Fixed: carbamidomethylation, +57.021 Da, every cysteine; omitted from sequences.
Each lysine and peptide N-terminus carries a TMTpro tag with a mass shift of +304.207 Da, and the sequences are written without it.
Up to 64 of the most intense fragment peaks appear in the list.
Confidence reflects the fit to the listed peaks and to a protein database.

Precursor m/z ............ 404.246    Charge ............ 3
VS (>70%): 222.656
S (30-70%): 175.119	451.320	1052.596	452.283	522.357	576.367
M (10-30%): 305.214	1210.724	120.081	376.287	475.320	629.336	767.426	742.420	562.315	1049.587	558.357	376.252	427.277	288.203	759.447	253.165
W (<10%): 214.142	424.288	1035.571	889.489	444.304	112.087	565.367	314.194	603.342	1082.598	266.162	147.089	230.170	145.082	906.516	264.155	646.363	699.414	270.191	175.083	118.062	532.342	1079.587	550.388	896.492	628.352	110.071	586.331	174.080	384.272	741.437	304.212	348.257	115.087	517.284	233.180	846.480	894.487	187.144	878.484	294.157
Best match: FLSDLRR 90%
Elemental formula: C48[13C]7H92N14[15N]2O14; Share of listed intensity explained: 48%; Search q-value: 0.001
Labelled peaks: y3++ 222.66, y1+ 175.12, b1+ 452.28, cleaved tag 305.21, prec+ 1210.72, Imm-F 120.08, y5-NH3+ 629.34, b4+ 767.43, y6-NH3+ 742.42, y3-NH3+ 427.28, y6+ 759.45, y3-NH3++ 214.14, a1+ 424.29, y3+ 444.30, Imm-R-NH3 112.09, b2+ 565.37, y2-NH3+ 314.19, y5+ 646.36, int(LR) 270.19, y5-H2O+ 628.35, y6-H2O+ 741.44

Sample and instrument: The sample derives from Rattus norvegicus. Experimental condition: material: hippocampus; time: aged (70 weeks old at start); tmt mix: ethanol gavage and water gavage rats; fraction: 15. Cleavage enzyme: trypsin. The peptides were measured on Q Exactive HF.